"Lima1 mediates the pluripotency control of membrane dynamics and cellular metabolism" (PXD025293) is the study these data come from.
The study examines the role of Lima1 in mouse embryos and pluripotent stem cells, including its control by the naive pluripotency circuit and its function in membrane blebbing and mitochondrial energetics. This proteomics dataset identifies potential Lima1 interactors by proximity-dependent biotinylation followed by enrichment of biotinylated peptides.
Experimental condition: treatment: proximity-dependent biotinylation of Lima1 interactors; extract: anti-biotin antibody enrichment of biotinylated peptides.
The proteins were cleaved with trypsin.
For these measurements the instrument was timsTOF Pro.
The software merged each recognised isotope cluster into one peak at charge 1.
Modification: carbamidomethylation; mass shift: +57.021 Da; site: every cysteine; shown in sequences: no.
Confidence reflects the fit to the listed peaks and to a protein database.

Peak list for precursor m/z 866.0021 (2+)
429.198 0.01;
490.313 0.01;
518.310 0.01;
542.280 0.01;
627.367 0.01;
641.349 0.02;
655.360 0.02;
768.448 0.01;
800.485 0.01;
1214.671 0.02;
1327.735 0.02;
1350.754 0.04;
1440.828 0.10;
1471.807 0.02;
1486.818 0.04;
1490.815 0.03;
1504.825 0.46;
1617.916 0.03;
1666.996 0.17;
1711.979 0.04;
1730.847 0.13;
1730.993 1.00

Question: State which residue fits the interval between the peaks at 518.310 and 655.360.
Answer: The separation is 137.050, consistent with histidine (H) at residue mass 137.059.

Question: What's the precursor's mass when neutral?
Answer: 1729.990 Da; that is (m/z − 1.00728) times 2.

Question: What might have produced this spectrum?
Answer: LLPGHHLVTVM(ox)LSGIK, very strong

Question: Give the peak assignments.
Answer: p at 1730.993; y14 at 1504.825; y14-CH4SO at 1440.828; y12 at 1350.754; y14-H2O at 1486.818; y15 at 1617.916; b11 at 1214.671; internal PGHHLV at 641.349; b6 at 655.360; b12 at 1327.735; b14 at 1471.807; b5 at 518.310; y8-CH4SO at 800.485; b7 at 768.448; a5 at 490.313; internal PGHH at 429.198; internal PGHHL at 542.280; a6 at 627.367

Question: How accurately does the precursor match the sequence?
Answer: Expected m/z 866.0029; deviation -1.0 ppm.

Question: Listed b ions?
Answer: b5, b6, b7, b11, b12 and b14.